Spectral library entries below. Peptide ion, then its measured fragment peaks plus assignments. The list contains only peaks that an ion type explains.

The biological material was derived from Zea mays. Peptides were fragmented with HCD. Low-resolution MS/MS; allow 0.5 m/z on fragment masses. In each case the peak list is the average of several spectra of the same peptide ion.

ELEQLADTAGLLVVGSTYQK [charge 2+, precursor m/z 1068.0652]
mz 147.23 intensity 14 (y1+)
mz 215.18 intensity 26 (a2+)
mz 225.18 intensity 23 (b2-H2O+)
mz 243.18 intensity 31 (b2+)
mz 275.28 intensity 15 (y2+)
mz 354.22 intensity 31 (b3-H2O+)
mz 438.32 intensity 24 (y3+)
mz 482.29 intensity 38 (b4-H2O+)
mz 500.42 intensity 20 (b4+)
mz 539.39 intensity 22 (y4+)
mz 585.46 intensity 13 (a5+)
mz 595.41 intensity 26 (b5-H2O+)
mz 613.46 intensity 24 (b5+)
mz 626.40 intensity 18 (y5+)
mz 666.46 intensity 18 (b6-H2O+ or y6-NH3+)
mz 683.48 intensity 100 (y6+)
mz 782.54 intensity 79 (y7+)
mz 783.53 intensity 18 (y7+ M+1)
mz 864.60 intensity 12 (y8-NH3+)
mz 881.63 intensity 54 (y8+)
mz 882.59 intensity 24 (y8+ M+1)
mz 994.67 intensity 55 (y9+)
mz 995.67 intensity 14 (y9+ M+1)
mz 1028.56 intensity 15 (b10+)
mz 1107.70 intensity 19 (y10+)
mz 1164.76 intensity 78 (y11+)
mz 1165.75 intensity 25 (y11+ M+1)
mz 1235.79 intensity 45 (y12+)
mz 1236.81 intensity 15 (y12+ M+1)
mz 1336.86 intensity 39 (y13+)
mz 1337.84 intensity 15 (y13+ M+1)
mz 1451.90 intensity 47 (y14+)
mz 1522.90 intensity 58 (y15+)
mz 1523.93 intensity 27 (y15+ M+1)
mz 1636.03 intensity 18 (y16+)
Confidence: high

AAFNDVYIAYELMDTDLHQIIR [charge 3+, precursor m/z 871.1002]
mz 502.16 intensity 42 (b5-NH3+)
mz 529.31 intensity 51 (y4+)
mz 573.25 intensity 21 (y14+++)
mz 666.39 intensity 49 (y5+)
mz 779.43 intensity 56 (y6+)
mz 995.55 intensity 66 (y8+)
mz 997.68 intensity 85 (y16++)
mz 1110.54 intensity 94 (y9+)
mz 1111.53 intensity 45 (y9+ M+1)
mz 1241.60 intensity 100 (y10+)
mz 1242.58 intensity 54 (y10+ M+1)
mz 1354.72 intensity 58 (y11+)
mz 1355.71 intensity 34 (y11+ M+1)
mz 1483.74 intensity 43 (y12+)
mz 1646.92 intensity 33 (y13+)
mz 1647.86 intensity 20 (y13+ M+1)
mz 1717.90 intensity 20 (y14+ or b15+)
Confidence: high

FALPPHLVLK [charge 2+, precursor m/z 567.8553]
mz 129.23 intensity 23 (y1-H2O+)
mz 147.10 intensity 14 (y1+)
mz 191.18 intensity 52 (a2+)
mz 201.13 intensity 5 (b2-H2O+)
mz 219.13 intensity 86 (b2+)
mz 260.24 intensity 7 (y2+)
mz 305.27 intensity 4 (y5++)
mz 332.23 intensity 12 (b3+)
mz 353.73 intensity 9 (y6++)
mz 402.56 intensity 78 (y7++)
mz 472.41 intensity 7 (y4+)
mz 609.47 intensity 12 (y5+)
mz 663.51 intensity 13 (b6+)
mz 706.56 intensity 41 (y6+)
mz 707.55 intensity 22 (y6+ M+1)
mz 803.59 intensity 100 (y7+)
mz 916.68 intensity 10 (y8+)
Confidence: high